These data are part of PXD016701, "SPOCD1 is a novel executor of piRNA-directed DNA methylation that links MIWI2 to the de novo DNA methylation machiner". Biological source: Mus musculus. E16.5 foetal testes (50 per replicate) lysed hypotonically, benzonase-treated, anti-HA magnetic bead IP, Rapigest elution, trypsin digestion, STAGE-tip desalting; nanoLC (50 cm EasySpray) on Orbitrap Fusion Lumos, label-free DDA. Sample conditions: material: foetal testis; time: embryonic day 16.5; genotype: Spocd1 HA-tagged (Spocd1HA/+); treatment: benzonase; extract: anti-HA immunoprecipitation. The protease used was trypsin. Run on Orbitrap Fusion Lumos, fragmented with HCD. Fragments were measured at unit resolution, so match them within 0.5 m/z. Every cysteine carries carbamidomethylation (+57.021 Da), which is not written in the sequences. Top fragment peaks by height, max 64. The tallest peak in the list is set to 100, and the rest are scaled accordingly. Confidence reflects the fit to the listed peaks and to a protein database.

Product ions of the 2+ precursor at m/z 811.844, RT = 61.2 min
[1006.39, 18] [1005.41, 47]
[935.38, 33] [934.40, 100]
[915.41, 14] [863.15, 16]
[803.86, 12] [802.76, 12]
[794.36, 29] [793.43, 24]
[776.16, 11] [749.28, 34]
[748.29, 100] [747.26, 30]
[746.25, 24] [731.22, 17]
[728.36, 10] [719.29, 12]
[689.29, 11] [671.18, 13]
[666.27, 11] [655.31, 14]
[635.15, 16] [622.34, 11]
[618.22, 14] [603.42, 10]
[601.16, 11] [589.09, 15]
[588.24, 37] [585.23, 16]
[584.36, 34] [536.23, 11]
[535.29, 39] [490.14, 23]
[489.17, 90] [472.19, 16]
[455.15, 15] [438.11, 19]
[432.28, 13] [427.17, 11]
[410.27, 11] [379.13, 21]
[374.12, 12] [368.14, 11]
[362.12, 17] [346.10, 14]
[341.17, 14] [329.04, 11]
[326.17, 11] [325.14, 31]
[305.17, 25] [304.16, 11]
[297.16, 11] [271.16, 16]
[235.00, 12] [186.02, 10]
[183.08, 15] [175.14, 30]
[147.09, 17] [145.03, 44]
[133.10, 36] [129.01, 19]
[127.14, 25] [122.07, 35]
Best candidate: SGCGQQAWCVGQER - 99%
Mods: only the fixed ones
Elemental formula: C64H99N23O23S2
Calculated monoisotopic mass: 1621.6726 Da
Matched intensity: 49%
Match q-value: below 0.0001
Source protein: Multiple epidermal growth factor-like domains protein 6 (Megf6, Q80V70)
Species: Mus musculus
Measured neutral mass: 1621.673 Da
Fragment ions:
145.03,b2
175.14,y1
304.16,y2
305.17,b3
362.12,b4
432.28,y3
472.19,y4-NH3 or b5-H2O
489.17,y4
490.14,b5
588.24,y5
589.09,y5+i
601.16,b6-NH3
618.22,b6
671.18,b7-H2O
689.29,b7
748.29,y6
749.28,y6+i
802.76,parent-H2O(2+)
934.40,y7
935.38,y7+i
1005.41,y8
1006.39,y8+i